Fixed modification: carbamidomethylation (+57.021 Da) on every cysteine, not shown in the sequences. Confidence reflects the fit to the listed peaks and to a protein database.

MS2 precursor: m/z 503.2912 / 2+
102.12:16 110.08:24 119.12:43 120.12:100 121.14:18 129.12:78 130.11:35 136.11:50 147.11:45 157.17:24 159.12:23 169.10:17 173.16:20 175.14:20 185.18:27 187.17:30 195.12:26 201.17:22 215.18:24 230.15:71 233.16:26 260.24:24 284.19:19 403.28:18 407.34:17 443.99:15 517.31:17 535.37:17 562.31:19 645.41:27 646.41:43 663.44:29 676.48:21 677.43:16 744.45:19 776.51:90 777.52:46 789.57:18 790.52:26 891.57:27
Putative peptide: TQLQQFLK
Confidence: 0.99
Modifications: none | Precursor mass error: +2.4 ppm | Intensity explained: 48% | Backbone bonds with an ion: 6 of 7 | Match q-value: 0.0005 | Protein: Arsenite methyltransferase (Nmar_0565, A9A248) | Position in protein: 211-218 | Organism: Nitrosopumilus maritimus | Observed mass: 1004.568 Da
Labelled peaks: {"y1": 147.11, "y2": 260.24, "y3": 407.34, "y4": 535.37, "y5": 663.44, "y6": 776.51, "b2": 230.15, "y1-H2O": 129.12, "y4-H2O": 517.31, "y5-H2O": 645.41, "y5-NH3": 646.41, "Imm-F": 120.12, "y6 M+1": 777.52}

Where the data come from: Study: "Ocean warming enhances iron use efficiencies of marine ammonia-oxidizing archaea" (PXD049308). Taxonomy: Nitrosopumilus maritimus SCM1. The sample: strain: SCM1; material: whole cells; medium: trace metal clean medium with 1 mM ammonia. The digestion used trypsin. The instrument was Orbitrap Fusion. Expect fragment mass errors of up to 0.5 m/z.